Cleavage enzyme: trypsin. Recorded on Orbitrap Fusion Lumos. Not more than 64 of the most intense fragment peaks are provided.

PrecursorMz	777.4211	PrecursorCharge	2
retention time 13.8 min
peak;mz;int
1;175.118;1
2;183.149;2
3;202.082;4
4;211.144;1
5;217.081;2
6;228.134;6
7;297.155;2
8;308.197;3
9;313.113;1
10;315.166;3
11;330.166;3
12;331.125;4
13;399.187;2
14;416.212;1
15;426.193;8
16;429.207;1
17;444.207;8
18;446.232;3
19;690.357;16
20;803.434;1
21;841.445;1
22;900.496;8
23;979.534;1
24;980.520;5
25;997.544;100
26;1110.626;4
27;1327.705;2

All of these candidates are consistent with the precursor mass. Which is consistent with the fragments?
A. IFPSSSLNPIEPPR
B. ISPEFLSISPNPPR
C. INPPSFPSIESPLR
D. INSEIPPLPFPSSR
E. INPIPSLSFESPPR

D, that is, INSEIPPLPFPSSR. Count of matched b and y ions: 1 for A, 1 for B, 2 for C, 10 for D and 2 for E.

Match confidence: 99%
Assigned peaks:
- 175.118: y1
- 446.232: y4
- 690.357: y6
- 803.434: y7
- 900.496: y8
- 997.544: y9
- 1110.626: y10
- 228.134: b2
- 315.166: b3
- 444.207: b4
- 429.207: y4-17
- 979.534: y9-18
- 980.520: y9-17
- 297.155: b3-18
- 426.193: b4-18
- 416.212: a4
- 183.149: internal IP-28
- 202.082: internal NS
- 211.144: internal IP
- 217.081: internal SE
- 308.197: internal IPP
- 313.113: internal NSE-18
- 330.166: internal SEI
- 331.125: internal NSE